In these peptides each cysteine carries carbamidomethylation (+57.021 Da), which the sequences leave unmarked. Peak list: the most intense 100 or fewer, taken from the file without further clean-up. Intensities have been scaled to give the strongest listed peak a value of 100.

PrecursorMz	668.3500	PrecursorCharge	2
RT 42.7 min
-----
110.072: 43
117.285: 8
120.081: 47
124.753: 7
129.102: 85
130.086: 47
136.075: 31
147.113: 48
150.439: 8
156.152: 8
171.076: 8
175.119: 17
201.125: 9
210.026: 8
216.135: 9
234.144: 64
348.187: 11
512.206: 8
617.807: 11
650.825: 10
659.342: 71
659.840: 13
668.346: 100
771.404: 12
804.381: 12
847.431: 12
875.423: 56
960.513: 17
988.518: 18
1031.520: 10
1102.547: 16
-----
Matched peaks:
147.11  y1
234.14  y2
348.19  y3
804.38  b6
875.42  b7
988.52  b8
1102.55  b9
129.10  y1-H2O
130.09  y1-NH3
216.14  y2-H2O
847.43  a7
960.51  a8
659.34  precursor-H2O++
668.35  precursor++
136.08  Y immonium
659.84  precursor-H2O++ iso1
Match: (ac)-LREYEAALNSK - 60%
Precursor neutral mass: 1334.685 Da

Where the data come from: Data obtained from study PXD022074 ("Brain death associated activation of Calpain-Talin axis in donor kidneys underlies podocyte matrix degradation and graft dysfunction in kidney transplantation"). The specimen is from Homo sapiens. The sample: run type: fraction series; material: kidney cortex biopsy, pooled; fraction: gel slice 11. The digestion used trypsin. Instrument used: Q Exactive HF.